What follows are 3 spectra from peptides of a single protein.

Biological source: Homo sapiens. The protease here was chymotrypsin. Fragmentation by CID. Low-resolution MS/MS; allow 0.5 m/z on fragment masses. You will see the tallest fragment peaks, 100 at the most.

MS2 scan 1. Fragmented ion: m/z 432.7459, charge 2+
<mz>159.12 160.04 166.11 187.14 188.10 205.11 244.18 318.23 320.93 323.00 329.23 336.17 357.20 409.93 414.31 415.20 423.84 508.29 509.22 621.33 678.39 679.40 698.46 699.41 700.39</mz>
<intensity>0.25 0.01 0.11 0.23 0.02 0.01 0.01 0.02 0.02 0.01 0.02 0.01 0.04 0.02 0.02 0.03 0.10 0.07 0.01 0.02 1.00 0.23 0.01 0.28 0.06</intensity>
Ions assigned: {"y1 +F": 166.11, "y4 +KDV": 508.29, "y6 +GI": 678.39, "b2 +SV": 187.14, "b3 +G": 244.18, "b4 +I": 357.20, "b7 +KDV": 699.41, "a2": 159.12, "a4": 329.23, "p-H2O 2+": 423.84, "y4 isotope": 509.22, "y6 isotope": 679.40, "b7 isotope": 700.39}
Likeliest peptide: SVGIKDVF
Posterior probability: 0.99

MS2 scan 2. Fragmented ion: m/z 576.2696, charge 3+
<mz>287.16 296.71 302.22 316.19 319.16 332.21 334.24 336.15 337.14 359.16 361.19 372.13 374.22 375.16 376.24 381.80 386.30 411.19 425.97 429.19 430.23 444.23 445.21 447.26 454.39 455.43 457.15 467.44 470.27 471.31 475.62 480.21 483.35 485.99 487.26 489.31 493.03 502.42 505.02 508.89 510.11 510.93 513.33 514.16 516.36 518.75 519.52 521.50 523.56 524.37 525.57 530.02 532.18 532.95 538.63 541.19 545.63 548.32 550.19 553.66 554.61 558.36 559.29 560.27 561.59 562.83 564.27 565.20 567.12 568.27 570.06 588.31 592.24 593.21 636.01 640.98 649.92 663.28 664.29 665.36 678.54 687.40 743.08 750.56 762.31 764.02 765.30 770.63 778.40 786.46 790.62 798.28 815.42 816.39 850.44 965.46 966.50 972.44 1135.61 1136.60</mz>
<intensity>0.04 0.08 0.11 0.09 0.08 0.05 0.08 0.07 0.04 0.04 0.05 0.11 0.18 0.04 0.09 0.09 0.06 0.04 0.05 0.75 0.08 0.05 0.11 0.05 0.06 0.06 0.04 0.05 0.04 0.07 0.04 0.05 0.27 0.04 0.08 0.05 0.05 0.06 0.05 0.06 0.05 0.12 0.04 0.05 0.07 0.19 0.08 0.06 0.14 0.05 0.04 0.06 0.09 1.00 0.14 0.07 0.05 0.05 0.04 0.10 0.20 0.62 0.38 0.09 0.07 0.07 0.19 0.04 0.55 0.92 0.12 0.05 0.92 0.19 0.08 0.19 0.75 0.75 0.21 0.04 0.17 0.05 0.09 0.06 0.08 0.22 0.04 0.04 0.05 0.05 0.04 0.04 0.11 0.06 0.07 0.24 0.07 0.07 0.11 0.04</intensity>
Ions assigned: {"y3 +ESH": 372.13, "y4 +G": 429.19, "y5 +Y": 592.24, "y6 +A": 663.28, "y7 +V": 762.31, "y7 2+": 381.80, "y14 2+": 764.02, "b4": 386.30, "b5 +T": 487.26, "b6 +A": 558.36, "b7 +E": 687.40, "b8 +Y": 850.44, "b9 +D": 965.46, "b9 2+": 483.35, "b10 2+ +V": 532.95, "b11 +A": 1135.61, "b11 2+": 568.27, "b12 2+ +Y": 649.92, "b13 2+ +G": 678.54, "b14 2+ +E": 743.08, "b15 2+ +S": 786.46, "y4-H2O": 411.19, "b5-NH3": 470.27, "b12-H2O 2+": 640.98, "y4 isotope": 430.23, "y5 isotope": 593.21, "y6 isotope": 664.29, "b9 isotope": 966.50, "b11 isotope": 1136.60}
Likeliest peptide: VTGKTAEYDVAYGESH
Posterior probability: 0.99

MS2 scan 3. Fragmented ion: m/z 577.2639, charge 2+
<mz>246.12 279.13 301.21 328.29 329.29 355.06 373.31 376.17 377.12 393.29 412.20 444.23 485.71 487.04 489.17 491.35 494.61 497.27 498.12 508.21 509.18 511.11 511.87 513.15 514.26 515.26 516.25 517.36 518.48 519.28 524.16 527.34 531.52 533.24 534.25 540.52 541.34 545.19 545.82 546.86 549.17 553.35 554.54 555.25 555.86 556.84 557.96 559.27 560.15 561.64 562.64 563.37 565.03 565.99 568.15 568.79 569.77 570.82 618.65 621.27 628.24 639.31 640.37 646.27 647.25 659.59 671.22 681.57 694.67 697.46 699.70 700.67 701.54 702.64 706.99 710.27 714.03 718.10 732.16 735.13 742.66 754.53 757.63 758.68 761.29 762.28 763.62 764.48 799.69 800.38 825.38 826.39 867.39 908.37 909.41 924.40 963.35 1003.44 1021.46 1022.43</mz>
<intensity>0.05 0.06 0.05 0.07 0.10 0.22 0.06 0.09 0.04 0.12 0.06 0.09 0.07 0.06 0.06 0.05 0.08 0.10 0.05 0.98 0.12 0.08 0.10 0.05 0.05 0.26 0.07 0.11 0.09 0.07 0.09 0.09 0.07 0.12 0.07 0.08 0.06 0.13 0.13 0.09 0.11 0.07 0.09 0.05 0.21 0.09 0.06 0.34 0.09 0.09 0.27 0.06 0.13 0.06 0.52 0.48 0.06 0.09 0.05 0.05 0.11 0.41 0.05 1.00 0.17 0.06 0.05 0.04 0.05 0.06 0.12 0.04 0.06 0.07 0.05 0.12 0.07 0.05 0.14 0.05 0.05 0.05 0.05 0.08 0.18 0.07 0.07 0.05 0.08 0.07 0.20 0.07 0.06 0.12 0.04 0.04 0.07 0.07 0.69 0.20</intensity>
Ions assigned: {"y2 +IN": 246.12, "y3 +F": 393.29, "y4 +D": 508.21, "y5 +M": 639.31, "y6 +A": 710.27, "y7 +D": 825.38, "y8 +V": 924.40, "b4": 329.29, "b5 +D": 444.23, "b6 +A": 515.26, "b7 +M": 646.27, "b8 +D": 761.29, "b9 +F": 908.37, "b10 +I": 1021.46, "y3-NH3": 376.17, "y5-H2O": 621.27, "b6-H2O": 497.27, "b7-H2O": 628.24, "b10-H2O": 1003.44, "a4": 301.21, "p-H2O 2+": 568.15, "y4 isotope": 509.18, "b6 isotope": 516.25, "y5 isotope": 640.37, "b7 isotope": 647.25, "b8 isotope": 762.28, "y7 isotope": 826.39, "b9 isotope": 909.41, "b10 isotope": 1022.43}
Likeliest peptide: ASAVDAMDFIN
Posterior probability: 0.99

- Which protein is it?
  Collagen alpha-1(VI) chain (COL6A1, P12109).

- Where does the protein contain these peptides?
  SVGIKDVF (753-760), ASAVDAMDFIN (901-911), VTGKTAEYDVAYGESH (987-1002).

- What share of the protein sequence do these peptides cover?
  35 of 1028 residues, which is 3%.